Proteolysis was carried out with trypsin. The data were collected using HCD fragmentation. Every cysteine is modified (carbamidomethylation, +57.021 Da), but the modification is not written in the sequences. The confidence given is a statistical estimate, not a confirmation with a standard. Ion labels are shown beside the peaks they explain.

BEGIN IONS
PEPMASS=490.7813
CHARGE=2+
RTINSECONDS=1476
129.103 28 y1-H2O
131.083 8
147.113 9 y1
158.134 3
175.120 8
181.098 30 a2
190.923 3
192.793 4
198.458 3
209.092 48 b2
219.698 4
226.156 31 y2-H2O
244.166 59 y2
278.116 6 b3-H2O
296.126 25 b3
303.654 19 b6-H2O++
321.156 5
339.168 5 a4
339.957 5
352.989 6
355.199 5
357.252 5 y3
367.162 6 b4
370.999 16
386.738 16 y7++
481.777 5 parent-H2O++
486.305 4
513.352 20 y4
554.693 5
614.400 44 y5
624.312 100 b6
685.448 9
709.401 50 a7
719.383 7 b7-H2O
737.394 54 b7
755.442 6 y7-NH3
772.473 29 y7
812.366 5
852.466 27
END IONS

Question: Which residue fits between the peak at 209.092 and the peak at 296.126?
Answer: Measured gap 87.034 versus residue mass 87.032: a match to serine (S).

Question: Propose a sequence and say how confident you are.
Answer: (-17.03)-QPSATRLPK 99%

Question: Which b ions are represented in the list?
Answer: b2, b3, b4, b6 and b7.

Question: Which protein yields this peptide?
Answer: Mitotic-spindle organizing protein 2A (MZT2A, Q6P582), residues 137 to 145; number of other genes with the same peptide: 1.

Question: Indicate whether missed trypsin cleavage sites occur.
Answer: 1: after R6.